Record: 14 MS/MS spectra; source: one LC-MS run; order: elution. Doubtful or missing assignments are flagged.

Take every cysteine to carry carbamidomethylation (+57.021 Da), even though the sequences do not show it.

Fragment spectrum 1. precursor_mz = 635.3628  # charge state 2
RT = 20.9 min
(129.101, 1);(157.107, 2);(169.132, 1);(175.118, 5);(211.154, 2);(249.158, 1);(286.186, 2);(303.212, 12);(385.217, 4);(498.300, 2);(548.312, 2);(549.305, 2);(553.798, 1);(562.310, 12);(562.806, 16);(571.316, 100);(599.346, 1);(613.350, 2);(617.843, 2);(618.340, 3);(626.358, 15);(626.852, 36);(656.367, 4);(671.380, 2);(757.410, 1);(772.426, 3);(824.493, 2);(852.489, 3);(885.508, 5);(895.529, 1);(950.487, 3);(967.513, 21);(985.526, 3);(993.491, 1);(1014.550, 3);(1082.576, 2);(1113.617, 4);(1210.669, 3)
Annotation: 303.212 y2, 671.380 y6, 772.426 y7, 885.508 y8, 1014.550 y9, 1113.617 y10, 385.217 b3, 498.300 b4, 599.346 b5, 656.367 b6, 852.489 b8, 967.513 b9, 562.310 b10^2, 129.101 y1-H2O, 286.186 y2-NH3, 548.312 y10-H2O^2, 950.487 b9-NH3, 553.798 b10-NH3^2, 824.493 a8, 626.358 prec-H2O^2, 626.852 prec-NH3^2
Sequence: RVEITGPVDRK
Confidence: 99%
Mass error: -7.1 ppm
From protein: Malate synthase (Fjoh_1738, A5FJ45)
Observed mass: 1268.711 Da

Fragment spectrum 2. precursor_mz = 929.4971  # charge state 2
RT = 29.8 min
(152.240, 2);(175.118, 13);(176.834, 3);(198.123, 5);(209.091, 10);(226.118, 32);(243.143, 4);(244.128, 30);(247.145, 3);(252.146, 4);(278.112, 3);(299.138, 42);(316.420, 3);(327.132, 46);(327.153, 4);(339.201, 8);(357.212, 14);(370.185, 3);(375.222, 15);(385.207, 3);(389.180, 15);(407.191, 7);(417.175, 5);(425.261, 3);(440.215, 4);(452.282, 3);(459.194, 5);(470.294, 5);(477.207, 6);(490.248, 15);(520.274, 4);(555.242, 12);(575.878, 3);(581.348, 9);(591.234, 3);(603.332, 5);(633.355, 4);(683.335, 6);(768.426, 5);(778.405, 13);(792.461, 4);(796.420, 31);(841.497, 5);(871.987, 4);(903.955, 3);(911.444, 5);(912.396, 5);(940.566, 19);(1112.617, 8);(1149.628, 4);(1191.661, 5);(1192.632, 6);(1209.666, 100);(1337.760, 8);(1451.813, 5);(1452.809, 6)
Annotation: 175.118 y1, 425.261 y3, 581.348 y5, 841.497 y7, 940.566 y8, 1112.617 y10, 1209.666 y11, 1337.760 y12, 1451.813 y13, 871.987 y15^2, 244.128 b2, 407.191 b3, 1191.661 y11-H2O, 1192.632 y11-NH3, 226.118 b2-H2O, 389.180 b3-H2O, 243.143 int(NK), 247.145 int(VF), 278.112 int(YN), 1452.809 y13 iso1
Sequence: DKYNKPGDVFLGVIHR
Confidence: 99%
Mass error: -5.4 ppm
From protein: Ribosomal large subunit pseudouridine synthase D (Fjoh_4712, A5FAQ6)
Observed mass: 1856.980 Da

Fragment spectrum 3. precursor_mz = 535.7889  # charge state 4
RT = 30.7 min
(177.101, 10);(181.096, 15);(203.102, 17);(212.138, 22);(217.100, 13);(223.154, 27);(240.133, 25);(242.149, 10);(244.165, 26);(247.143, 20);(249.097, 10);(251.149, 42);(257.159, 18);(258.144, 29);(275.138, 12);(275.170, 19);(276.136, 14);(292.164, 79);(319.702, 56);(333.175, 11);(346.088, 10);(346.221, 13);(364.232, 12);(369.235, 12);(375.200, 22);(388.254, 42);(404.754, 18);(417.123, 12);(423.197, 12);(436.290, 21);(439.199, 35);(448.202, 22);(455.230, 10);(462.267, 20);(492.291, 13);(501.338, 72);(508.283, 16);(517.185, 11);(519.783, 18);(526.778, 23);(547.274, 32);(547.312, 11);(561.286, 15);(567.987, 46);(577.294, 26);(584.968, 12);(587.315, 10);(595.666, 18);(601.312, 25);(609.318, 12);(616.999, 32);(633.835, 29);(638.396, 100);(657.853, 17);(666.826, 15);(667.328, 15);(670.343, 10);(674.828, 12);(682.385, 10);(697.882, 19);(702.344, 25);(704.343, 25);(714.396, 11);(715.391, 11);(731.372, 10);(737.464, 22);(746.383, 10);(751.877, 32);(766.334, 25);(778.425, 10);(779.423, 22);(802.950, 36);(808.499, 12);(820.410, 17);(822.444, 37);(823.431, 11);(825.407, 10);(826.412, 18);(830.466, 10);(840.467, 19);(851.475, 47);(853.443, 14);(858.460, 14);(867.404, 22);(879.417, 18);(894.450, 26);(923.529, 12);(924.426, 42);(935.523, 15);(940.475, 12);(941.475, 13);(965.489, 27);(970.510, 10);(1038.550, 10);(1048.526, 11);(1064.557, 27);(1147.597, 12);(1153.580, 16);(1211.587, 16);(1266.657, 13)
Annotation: 275.170 y2, 388.254 y3, 501.338 y4, 638.396 y5, 319.702 y5^2, 737.464 y6, 369.235 y6^2, 808.499 y7, 404.754 y7^2, 923.529 y8, 462.267 y8^2, 1038.550 y9, 519.783 y9^2, 1153.580 y10, 577.294 y10^2, 1266.657 y11, 633.835 y11^2, 697.882 y12^2, 802.950 y14^2, 851.475 y15^2, 567.987 y15^3, 616.999 y16^3, 292.164 b2, 439.199 b3, 746.383 b6, 609.318 b10^2, 666.826 b11^2, 702.344 b12^2, 751.877 b13^2, 820.410 b14^2, 547.274 b14^3, 584.968 b15^3, 257.159 y2-H2O, 258.144 y2-NH3, 275.138 b2-NH3, 375.200 b3-CH4SO, 682.385 b6-CH4SO, 223.154 int(HL-CO), 242.149 int(LQ), 251.149 int(HL), 276.136 int(KM[Oxidation]), 346.088 int(DDD), 364.232 int(HLL), 417.123 int(DDDA), 423.197 int(DAVH), 436.290 int(PPLK), 455.230 int(M[Oxidation]PPL), 492.291 int(HLLQ), 667.328 b11^2 iso1
Sequence: YKM[Oxidation]PPLKLDDDAVHLLQK
Confidence: 99%
Mass error: -6.2 ppm
From protein: Transcriptional regulator (Fjoh_1848, A5FIU0)
Observed mass: 2139.126 Da

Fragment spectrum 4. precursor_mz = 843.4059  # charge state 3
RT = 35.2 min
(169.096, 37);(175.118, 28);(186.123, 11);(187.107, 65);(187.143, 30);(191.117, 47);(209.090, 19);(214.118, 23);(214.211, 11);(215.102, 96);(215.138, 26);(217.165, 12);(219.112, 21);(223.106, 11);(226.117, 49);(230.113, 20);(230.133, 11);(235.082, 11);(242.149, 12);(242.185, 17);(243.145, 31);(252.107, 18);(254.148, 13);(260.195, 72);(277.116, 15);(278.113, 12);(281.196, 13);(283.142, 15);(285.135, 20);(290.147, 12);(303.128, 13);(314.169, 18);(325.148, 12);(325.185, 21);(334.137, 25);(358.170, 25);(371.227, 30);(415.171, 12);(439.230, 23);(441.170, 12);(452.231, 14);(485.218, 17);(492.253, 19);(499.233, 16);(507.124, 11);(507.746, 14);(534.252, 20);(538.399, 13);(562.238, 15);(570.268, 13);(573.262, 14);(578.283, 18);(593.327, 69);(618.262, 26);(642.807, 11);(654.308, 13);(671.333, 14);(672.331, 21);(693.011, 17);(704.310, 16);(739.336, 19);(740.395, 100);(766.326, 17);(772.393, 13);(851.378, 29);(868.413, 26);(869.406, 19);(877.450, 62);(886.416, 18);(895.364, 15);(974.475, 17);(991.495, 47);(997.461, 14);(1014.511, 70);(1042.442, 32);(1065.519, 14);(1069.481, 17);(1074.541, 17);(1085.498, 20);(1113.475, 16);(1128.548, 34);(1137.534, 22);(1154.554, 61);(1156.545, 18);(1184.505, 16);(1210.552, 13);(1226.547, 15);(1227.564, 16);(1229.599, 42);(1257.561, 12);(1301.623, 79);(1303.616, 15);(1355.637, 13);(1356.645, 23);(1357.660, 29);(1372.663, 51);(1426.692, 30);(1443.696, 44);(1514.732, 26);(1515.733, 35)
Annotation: 260.195 y2, 593.327 y5, 740.395 y6, 877.450 y7, 439.230 y7^2, 991.495 y8, 1154.554 y9, 1301.623 y10, 1372.663 y11, 1443.696 y12, 1514.732 y13, 215.102 b2, 314.169 b3, 671.333 b6, 886.416 b8, 507.746 b9^2, 1156.545 b11, 242.185 y2-H2O, 371.227 y3-H2O, 974.475 y8-NH3, 1137.534 y9-NH3, 642.807 y10-NH3^2, 1355.637 y11-NH3, 654.308 b6-NH3, 868.413 b8-H2O, 997.461 b9-NH3, 499.233 b9-NH3^2, 534.252 b10-H2O^2, 570.268 b11-NH3^2, 1210.552 b12-NH3, 1356.645 b13-H2O, 187.107 a2, 186.123 int(VN-CO), 191.117 int(AF-CO), 214.118 int(VN), 219.112 int(AF), 230.113 int(TQ), 243.145 int(NK), 252.107 int(NH), 277.116 int(FE), 278.113 int(YN), 285.135 int(HF), 290.147 int(AAF), 334.137 int(GFE), 358.170 int(NKD), 415.171 int(YNH), 562.238 int(FYNH), 1357.660 b13-H2O iso1, 1515.733 y13 iso1
Sequence: VDVNKDNTQAAAFYNHFGFELK
Confidence: 99%
Mass error: -6.8 ppm
From protein: GCN5-related N-acetyltransferase (Fjoh_4609, A5FB15)
Observed mass: 2527.196 Da

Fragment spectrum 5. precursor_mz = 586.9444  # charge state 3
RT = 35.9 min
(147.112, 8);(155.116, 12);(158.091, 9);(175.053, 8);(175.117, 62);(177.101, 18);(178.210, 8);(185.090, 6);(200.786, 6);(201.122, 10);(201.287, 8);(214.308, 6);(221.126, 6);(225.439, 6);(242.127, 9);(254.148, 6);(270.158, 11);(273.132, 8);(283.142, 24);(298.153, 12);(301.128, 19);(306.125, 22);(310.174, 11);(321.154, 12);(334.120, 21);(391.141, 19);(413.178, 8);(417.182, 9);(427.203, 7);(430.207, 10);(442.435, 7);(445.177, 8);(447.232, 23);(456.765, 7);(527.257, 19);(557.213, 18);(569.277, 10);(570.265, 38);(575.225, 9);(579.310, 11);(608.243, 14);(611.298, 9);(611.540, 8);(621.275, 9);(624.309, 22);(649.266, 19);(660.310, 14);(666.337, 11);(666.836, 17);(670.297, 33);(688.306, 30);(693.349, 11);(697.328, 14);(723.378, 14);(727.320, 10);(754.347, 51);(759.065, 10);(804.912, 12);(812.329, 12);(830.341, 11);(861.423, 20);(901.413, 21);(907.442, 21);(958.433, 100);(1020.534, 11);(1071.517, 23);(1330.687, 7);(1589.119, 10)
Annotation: 147.112 y1, 310.174 y2, 447.232 y3, 697.328 y5, 754.347 y6, 901.413 y7, 958.433 y8, 1071.517 y9, 334.120 b2, 391.141 b3, 575.225 b5, 688.306 b6, 430.207 y3-NH3, 527.257 y9-H2O^2, 557.213 b5-H2O, 624.309 b6-CH4SO, 670.297 b6-H2O, 306.125 a2, 660.310 a6, 185.090 int(PS), 201.122 int(SI), 273.132 int(YH-CO), 301.128 int(YH), 445.177 int(GSYH)
Sequence: M[Oxidation]WGPSIIGFGSYHYK
Confidence: 99%
Mass error: -6.9 ppm
From protein: YdhG-like domain-containing protein (Fjoh_4698, A5FAS9)
Observed mass: 1757.811 Da

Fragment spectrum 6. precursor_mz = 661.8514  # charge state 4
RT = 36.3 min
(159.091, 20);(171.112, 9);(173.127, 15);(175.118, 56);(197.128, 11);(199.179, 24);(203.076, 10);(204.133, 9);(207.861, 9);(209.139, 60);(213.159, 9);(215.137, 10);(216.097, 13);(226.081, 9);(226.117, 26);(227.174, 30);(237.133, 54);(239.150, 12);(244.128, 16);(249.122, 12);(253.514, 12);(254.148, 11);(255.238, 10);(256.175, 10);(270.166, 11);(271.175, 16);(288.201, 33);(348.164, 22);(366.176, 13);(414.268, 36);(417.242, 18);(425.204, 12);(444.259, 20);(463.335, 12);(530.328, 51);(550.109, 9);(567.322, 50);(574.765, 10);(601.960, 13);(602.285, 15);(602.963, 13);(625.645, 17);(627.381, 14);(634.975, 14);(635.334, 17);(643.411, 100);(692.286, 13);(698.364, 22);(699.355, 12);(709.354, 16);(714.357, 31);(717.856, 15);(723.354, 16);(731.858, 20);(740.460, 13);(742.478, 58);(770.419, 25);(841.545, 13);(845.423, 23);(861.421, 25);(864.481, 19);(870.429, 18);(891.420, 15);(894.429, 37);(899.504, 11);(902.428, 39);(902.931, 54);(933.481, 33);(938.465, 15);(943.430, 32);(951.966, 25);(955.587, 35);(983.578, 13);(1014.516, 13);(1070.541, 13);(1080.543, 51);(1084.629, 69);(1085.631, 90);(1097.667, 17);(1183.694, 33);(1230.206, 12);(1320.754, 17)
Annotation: 175.118 y1, 288.201 y2, 417.242 y3, 530.328 y4, 643.411 y5, 742.478 y6, 841.545 y7, 955.587 y8, 1084.629 y9, 1183.694 y10, 1320.754 y11, 256.175 b2, 567.322 b5, 714.357 b6, 861.421 b7, 902.428 b15^2, 601.960 b15^3, 951.966 b16^2, 634.975 b16^3, 271.175 y2-NH3, 239.150 b2-NH3, 348.164 int(HVE-H2O), 366.176 int(HVE), 902.931 b15^2 iso1, 1085.631 y9 iso1
Sequence: VRPVDM[Oxidation]FPQTHHVENVVLLELR
Confidence: 99%
Mass error: -7.2 ppm
From protein: RNA methyltransferase, TrmA family (Fjoh_2500, A5FGZ1)
Observed mass: 2643.376 Da

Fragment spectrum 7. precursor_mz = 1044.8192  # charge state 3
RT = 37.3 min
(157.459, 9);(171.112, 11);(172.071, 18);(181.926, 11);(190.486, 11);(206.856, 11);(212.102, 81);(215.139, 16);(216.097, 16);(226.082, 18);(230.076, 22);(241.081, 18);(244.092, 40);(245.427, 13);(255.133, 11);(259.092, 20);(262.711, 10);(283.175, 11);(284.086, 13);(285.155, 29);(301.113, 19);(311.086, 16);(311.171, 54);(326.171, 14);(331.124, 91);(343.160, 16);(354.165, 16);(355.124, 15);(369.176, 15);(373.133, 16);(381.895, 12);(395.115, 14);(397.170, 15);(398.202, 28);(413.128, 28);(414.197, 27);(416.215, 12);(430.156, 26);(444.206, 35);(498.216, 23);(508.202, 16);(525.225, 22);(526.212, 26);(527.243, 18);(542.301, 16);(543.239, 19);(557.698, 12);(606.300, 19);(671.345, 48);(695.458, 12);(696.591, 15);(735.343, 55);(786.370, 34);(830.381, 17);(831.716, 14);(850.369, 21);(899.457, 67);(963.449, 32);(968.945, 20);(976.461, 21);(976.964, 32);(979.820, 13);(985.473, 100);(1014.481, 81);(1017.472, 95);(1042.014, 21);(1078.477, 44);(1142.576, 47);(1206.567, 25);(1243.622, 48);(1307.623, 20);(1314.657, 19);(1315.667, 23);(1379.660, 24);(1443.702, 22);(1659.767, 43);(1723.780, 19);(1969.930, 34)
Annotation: 606.300 y5, 735.343 y6, 850.369 y7, 963.449 y8, 1078.477 y9, 1206.567 y10, 1307.623 y11, 1723.780 y15, 968.945 y17^2, 1017.472 y18^2, 171.112 b2, 285.155 b3, 414.197 b4, 543.239 b5, 542.301 y5-CH4SO, 671.345 y6-CH4SO, 786.370 y7-CH4SO, 899.457 y8-CH4SO, 1014.481 y9-CH4SO, 1142.576 y10-CH4SO, 1243.622 y11-CH4SO, 1314.657 y12-CH4SO, 1443.702 y13-CH4SO, 1659.767 y15-CH4SO, 1969.930 y18-CH4SO, 985.473 y18-CH4SO^2, 397.170 b4-NH3, 525.225 b5-H2O, 526.212 b5-NH3, 301.113 int(GNE), 311.171 int(PNV), 326.171 int(DIP), 331.124 int(TND), 343.160 int(NDI), 355.124 int(NEE-H2O), 373.133 int(NEE), 398.202 int(PNVS), 416.215 int(ATKD), 430.156 int(GNEE), 444.206 int(LTND), 527.243 int(PNVSE), 1315.667 y12-CH4SO iso1
Sequence: LGNEELTNDIPNVSEEATKDLDENGM[Oxidation]IR
Confidence: 99%
Mass error: -6.6 ppm
From protein: DNA-directed RNA polymerase subunit beta (rpoB, A5FIJ3)
Observed mass: 3131.436 Da

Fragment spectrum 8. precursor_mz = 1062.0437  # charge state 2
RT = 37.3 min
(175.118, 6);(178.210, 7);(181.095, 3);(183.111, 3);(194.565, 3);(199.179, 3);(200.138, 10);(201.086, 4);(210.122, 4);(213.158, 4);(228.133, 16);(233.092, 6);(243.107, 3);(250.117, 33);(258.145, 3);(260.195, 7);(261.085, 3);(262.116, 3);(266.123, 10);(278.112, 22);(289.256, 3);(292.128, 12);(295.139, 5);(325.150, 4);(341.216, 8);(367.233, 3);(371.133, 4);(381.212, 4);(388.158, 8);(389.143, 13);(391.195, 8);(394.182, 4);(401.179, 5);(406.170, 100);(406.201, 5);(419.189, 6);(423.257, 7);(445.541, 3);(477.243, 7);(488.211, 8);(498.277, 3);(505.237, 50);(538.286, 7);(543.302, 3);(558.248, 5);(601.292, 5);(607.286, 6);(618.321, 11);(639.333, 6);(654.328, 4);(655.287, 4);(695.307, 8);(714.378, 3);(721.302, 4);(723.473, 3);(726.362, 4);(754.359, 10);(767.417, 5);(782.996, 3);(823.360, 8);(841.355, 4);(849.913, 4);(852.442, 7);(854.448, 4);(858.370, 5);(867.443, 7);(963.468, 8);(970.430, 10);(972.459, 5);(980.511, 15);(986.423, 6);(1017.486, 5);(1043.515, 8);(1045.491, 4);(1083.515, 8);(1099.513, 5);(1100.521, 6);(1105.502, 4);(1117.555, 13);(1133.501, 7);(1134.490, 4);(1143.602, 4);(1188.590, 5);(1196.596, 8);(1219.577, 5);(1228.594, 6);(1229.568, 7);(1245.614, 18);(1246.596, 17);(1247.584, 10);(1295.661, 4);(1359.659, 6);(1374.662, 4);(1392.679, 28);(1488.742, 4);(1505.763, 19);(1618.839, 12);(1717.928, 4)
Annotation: 260.195 y2, 423.257 y3, 538.286 y4, 639.333 y5, 852.442 y7, 1117.555 y9, 1188.590 y10, 1245.614 y11, 1392.679 y12, 1505.763 y13, 1618.839 y14, 1717.928 y15, 278.112 b2, 406.170 b3, 505.237 b4, 618.321 b5, 963.468 y8-NH3, 1100.521 y9-NH3, 1228.594 y11-NH3, 1374.662 y12-H2O, 1488.742 y13-NH3, 261.085 b2-NH3, 388.158 b3-H2O, 389.143 b3-NH3, 488.211 b4-NH3, 601.292 b5-NH3, 714.378 b6-NH3, 250.117 a2, 477.243 a4, 200.138 int(QV-CO), 213.158 int(VI), 228.133 int(QV), 243.107 int(QN), 266.123 int(HQ), 292.128 int(YQ), 341.216 int(QVI), 391.195 int(YQV), 394.182 int(GAHQ)
Sequence: NYQVIIFGAHQNVTDYIK
Confidence: 99%
Mass error: -5.6 ppm
From protein: Alpha-glycosyltransferase-like protein Glycosyltransferase family 4 (Fjoh_0312, A5FN63)
Observed mass: 2122.073 Da

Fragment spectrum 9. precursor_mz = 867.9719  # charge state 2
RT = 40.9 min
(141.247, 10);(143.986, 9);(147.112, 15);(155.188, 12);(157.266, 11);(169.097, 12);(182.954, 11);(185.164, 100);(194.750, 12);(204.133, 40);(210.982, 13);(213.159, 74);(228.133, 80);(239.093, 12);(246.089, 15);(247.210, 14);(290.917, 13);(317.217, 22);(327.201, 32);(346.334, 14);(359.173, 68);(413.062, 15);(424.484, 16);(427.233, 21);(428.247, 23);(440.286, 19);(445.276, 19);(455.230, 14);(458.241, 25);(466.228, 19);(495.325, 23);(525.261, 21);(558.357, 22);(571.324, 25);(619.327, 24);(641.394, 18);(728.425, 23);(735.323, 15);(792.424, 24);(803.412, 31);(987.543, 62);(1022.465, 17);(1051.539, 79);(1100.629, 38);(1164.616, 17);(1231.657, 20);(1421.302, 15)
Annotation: 147.112 y1, 204.133 y2, 317.217 y3, 445.276 y4, 558.357 y5, 792.424 y7, 1051.539 y10, 1164.616 y11, 213.159 b2, 440.286 b4, 571.324 b5, 428.247 y4-NH3, 641.394 y6-CH4SO, 728.425 y7-CH4SO, 987.543 y10-CH4SO, 1100.629 y11-CH4SO, 1231.657 y12-CH4SO, 185.164 a2, 327.201 int(VLN), 359.173 int(LNM), 458.241 int(VLNM)
Sequence: LVLNMISTASM[Oxidation]IQLGK
Confidence: 99%
Mass error: -7.3 ppm
From protein: N-acetylmuramic acid 6-phosphate etherase (murQ, A5FGZ5)
Observed mass: 1733.929 Da

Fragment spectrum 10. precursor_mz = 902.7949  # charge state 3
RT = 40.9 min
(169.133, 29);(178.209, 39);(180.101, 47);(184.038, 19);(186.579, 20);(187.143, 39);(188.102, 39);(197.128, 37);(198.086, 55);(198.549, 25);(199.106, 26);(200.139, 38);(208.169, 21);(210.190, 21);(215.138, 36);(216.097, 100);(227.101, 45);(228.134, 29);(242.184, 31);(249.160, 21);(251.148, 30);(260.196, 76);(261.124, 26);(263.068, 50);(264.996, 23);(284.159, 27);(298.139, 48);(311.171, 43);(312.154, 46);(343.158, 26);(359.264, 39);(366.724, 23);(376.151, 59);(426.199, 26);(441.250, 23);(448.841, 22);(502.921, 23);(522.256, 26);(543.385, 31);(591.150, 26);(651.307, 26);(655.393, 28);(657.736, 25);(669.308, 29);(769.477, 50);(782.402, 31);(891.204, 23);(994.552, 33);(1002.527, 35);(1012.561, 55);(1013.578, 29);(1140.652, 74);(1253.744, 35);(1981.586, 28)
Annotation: 260.196 y2, 359.264 y3, 543.385 y5, 769.477 y7, 1012.561 y9, 1140.652 y10, 1253.744 y11, 216.097 b2, 242.184 y2-H2O, 655.393 y6-NH3, 994.552 y9-H2O, 198.086 b2-H2O, 311.171 b3-H2O, 312.154 b3-NH3, 188.102 a2, 298.139 int(PEA), 343.158 int(DLN), 376.151 int(LM[Oxidation]D), 426.199 int(QPEA)
Sequence: NTLM[Oxidation]DLNIETEYLKDQPEALVLK
Confidence: 90%
Mass error: -7.6 ppm
From protein: Fmu (Sun) domain protein (Fjoh_4781, A5FAI6)
Observed mass: 2705.363 Da

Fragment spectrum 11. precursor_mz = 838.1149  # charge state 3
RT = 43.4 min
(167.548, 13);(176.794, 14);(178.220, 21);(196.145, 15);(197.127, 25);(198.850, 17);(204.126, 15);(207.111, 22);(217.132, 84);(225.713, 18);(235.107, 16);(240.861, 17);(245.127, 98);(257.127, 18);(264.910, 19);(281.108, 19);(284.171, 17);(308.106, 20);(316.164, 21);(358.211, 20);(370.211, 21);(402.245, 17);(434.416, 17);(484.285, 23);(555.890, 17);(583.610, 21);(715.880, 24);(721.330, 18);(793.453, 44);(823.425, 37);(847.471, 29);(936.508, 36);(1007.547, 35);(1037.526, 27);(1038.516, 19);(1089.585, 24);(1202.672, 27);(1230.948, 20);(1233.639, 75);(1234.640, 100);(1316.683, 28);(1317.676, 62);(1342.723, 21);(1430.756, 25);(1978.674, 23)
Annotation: 284.171 y2, 484.285 y4, 847.471 y7, 1089.585 y9, 1202.672 y10, 823.425 b8, 936.508 b9, 1007.547 b10, 1342.723 y12-CH4SO
Sequence: TTLLHGEAIAVGM[Oxidation]ILESYISLHK
Confidence: 90%
Mass error: -7.1 ppm
From protein: 3-dehydroquinate synthase (Fjoh_2812, A5FG37)
Observed mass: 2511.323 Da

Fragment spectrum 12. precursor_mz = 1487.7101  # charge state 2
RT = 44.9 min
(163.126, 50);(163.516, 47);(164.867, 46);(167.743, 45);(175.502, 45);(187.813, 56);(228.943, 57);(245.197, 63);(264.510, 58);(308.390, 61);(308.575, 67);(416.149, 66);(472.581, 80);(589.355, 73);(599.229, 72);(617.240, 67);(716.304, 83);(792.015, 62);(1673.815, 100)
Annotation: 589.355 y5, 1673.815 y14, 617.240 b6, 716.304 b7, 599.229 b6-H2O
Sequence: EDETAAVSTIAAAAPHYLESWGDVEITK
Confidence: 60%
Runners-up: another sequence or form (40%)
Observed mass: 2973.406 Da

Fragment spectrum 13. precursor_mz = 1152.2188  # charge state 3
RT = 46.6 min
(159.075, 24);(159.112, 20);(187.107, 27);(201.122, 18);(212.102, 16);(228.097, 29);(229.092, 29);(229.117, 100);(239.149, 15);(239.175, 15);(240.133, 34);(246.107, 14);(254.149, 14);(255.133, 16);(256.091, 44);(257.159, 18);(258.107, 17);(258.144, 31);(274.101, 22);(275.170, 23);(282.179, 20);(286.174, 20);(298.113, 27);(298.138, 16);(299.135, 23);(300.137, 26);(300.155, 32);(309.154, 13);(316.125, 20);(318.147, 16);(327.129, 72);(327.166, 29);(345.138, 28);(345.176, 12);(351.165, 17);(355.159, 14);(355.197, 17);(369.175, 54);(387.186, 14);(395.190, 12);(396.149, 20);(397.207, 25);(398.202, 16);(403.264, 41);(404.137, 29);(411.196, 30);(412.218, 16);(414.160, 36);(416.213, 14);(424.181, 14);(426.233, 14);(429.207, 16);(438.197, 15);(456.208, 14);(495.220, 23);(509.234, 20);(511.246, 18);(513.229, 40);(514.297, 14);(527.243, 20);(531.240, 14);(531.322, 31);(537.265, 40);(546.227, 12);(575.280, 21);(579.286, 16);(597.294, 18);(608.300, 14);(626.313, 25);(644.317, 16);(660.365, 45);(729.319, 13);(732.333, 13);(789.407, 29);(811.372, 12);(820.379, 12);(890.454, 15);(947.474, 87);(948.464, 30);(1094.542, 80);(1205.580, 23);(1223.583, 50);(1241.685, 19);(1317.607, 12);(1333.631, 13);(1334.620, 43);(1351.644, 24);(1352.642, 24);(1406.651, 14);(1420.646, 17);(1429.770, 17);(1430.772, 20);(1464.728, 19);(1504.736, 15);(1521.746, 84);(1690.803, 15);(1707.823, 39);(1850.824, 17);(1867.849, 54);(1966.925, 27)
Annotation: 275.170 y2, 403.264 y3, 531.322 y4, 660.365 y5, 789.407 y6, 890.454 y7, 947.474 y8, 1094.542 y9, 1223.583 y10, 1351.644 y11, 1464.728 y12, 1521.746 y13, 1707.823 y14, 1867.849 y15, 1966.925 y16, 229.117 b2, 300.155 b3, 387.186 b4, 644.317 b7, 257.159 y2-H2O, 258.144 y2-NH3, 514.297 y4-NH3, 1205.580 y10-H2O, 1333.631 y11-H2O, 1334.620 y11-NH3, 1690.803 y14-NH3, 1850.824 y15-NH3, 369.175 b4-H2O, 527.243 b6-H2O, 626.313 b7-H2O, 201.122 a2, 159.075 int(AS), 159.112 int(SV-CO), 187.107 int(SV), 228.097 int(SAS-H2O), 229.092 int(NN), 246.107 int(SAS), 256.091 int(DAS-H2O), 258.107 int(QE), 274.101 int(DAS), 286.174 int(SVV), 298.113 int(NNS-H2O), 300.137 int(VMS-H2O), 316.125 int(NNS), 318.147 int(VMS), 345.138 int(DASA), 345.176 int(SASV), 404.137 int(CWG), 429.207 int(NNSL), 1352.642 y11 iso1
Sequence: IDASASVVMSVNNSLVCWGLQEFGTEEQKQK
Confidence: 99%
Mass error: -5.8 ppm
From protein: Cyclohex-1-ene-1-carbonyl-CoA dehydrogenase (Fjoh_0455, A5FMS2)
Observed mass: 3453.635 Da

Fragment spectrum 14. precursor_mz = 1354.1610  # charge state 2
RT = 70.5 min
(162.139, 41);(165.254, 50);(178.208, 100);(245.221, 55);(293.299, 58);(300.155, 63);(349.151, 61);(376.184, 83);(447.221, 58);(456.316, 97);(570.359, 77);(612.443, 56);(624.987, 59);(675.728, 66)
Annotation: 456.316 y4, 570.359 y5, 376.184 b3, 447.221 b4, 300.155 int(IDA), 349.151 int(YNA)
Sequence: FIDALYNAYIGSDASM[Oxidation]FEINPVLK
Confidence: 60%
Runners-up: another sequence or form (40%)
Observed mass: 2706.307 Da

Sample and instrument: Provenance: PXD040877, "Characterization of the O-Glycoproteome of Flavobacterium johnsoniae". The origin of the sample is Flavobacterium johnsoniae UW101. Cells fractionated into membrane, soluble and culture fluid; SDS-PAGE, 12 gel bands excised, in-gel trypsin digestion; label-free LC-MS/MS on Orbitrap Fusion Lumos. Proteins were subjected to digestion with trypsin. Instrument | Orbitrap Fusion Lumos.